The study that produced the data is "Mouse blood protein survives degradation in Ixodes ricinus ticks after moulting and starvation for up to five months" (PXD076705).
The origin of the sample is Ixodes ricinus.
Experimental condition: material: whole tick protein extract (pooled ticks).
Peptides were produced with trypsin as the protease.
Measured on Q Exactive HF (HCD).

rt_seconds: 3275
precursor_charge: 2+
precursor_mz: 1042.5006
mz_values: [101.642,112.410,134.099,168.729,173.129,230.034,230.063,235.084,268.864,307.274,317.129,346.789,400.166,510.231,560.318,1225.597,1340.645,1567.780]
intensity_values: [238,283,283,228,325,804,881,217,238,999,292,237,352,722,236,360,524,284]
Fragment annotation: y4 510.231; y11 1225.597; y12 +D 1340.645; y15 +GAV 1567.780; b4-H2O 400.166; a2 173.129; int C[Carbamidomethyl]GV 317.129
Top candidate: SLC[Carbamidomethyl]GVGAVDSSVTLLDGYDR
P(correct): 60%
Lower-ranked matches: none found
Precursor neutral mass: 2082.987 Da